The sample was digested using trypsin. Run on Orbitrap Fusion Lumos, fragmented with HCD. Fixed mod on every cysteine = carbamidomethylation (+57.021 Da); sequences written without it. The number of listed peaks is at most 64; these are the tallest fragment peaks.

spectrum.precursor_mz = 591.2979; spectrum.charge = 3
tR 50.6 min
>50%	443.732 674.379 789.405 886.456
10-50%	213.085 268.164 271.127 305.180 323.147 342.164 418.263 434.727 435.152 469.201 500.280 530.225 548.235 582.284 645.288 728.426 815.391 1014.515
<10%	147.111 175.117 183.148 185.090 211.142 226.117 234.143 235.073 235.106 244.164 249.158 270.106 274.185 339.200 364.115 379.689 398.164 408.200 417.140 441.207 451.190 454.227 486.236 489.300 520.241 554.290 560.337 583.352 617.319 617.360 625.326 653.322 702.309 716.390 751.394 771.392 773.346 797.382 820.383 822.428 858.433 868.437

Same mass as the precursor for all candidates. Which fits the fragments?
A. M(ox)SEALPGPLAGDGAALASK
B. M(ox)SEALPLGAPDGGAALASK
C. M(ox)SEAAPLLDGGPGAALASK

Answer: B

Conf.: firm, 99%
Annotation: 443.732 y10++, 886.456 y10+, 789.405 y9+, 674.379 y8+, 548.235 b5+, 435.152 b4+, 645.288 b6+, 213.085 int. PD, 815.391 b8+, 268.164 int. PLG, 1014.515 y12+, 530.225 b5-H2O+, 305.180 y3+, 469.201 int. PDGGAA, 434.727 y10-H2O++, 418.263 y4+, 520.241 a5+, 339.200 int. PLGA, 147.111 y1+, 234.143 y2+, 489.300 y5+, 235.073 b2+, 185.090 int. PD-CO, 183.148 int. LP-CO, 211.142 int. LP, 398.164 int. PDGGA, 270.106 int. PDG, 617.360 y7+, 364.115 b3+, 771.392 y9-H2O+, 751.394 b8-CH4SO+, 822.428 b9-CH4SO+, 226.117 int. GAP, 797.382 b8-H2O+, 560.337 y6+, 417.140 b4-H2O+